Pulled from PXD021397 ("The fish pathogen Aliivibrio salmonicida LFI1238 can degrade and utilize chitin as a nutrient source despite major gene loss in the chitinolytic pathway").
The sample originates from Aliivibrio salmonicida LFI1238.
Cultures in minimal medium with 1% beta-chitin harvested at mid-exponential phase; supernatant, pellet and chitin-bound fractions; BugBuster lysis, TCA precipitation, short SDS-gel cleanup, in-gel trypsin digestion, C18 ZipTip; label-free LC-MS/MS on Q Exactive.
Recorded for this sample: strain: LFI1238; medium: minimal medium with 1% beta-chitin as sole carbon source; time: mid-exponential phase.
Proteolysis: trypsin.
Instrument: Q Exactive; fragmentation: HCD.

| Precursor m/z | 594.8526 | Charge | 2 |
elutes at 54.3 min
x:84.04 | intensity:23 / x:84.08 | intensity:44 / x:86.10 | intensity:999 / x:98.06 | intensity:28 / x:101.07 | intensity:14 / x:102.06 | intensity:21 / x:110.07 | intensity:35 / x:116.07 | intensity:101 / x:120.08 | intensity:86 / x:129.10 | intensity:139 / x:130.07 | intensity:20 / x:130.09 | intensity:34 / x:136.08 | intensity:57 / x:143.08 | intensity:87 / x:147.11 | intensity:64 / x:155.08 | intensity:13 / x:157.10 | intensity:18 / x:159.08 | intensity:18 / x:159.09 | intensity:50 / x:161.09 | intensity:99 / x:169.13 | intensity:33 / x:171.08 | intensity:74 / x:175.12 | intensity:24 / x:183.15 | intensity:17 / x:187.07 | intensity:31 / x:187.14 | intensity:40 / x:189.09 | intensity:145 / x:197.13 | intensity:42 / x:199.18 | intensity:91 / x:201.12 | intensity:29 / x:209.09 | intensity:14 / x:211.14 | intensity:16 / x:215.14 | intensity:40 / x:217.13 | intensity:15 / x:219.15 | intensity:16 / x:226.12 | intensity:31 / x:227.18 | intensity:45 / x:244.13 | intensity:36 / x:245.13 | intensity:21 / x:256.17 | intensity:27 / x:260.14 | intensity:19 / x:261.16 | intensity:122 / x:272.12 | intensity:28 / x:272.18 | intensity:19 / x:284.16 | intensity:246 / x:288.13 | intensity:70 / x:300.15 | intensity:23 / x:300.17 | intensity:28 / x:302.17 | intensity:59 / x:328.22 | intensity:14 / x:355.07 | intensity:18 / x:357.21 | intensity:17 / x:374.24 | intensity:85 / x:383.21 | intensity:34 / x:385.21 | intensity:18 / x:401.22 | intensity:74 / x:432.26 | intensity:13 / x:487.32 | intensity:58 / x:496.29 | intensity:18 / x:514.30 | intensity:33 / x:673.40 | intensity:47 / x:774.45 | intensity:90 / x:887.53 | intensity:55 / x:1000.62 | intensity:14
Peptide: STILTWLLNK [near certain, 99%]
PTMs: none; Formula: C56H93N13O15; Theoretical neutral mass: 1187.6914 Da; Share of listed intensity explained: 77%; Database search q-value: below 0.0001; Species: Aliivibrio salmonicida; Neutral mass: 1187.691 Da; Stretches of unproven order: S1-T2
Fragment annotation: 84.08 imm(K-NH3), 86.10 imm(L/I), 129.10 y1-H2O, 130.09 y1-NH3, 147.11 y1, 159.09 imm(W), 161.09 a2, 171.08 b2-H2O, 187.14 int(TI-CO), 189.09 b2, 197.13 int(TI-H2O), 199.18 int(IL-CO), 215.14 int(TI), 227.18 int(IL), 244.13 y2-NH3, 260.14 int(TW-CO), 261.16 y2, 272.18 int(WL-CO), 284.16 b3-H2O, 288.13 int(TW), 300.17 int(WL), 302.17 b3, 328.22 int(TIL), 357.21 y3-NH3, 374.24 y3, 383.21 int(LTW-H2O), 401.22 int(LTW), 487.32 y4, 514.30 int(ILTW), 673.40 y5, 774.45 y6, 887.53 y7, 1000.62 y8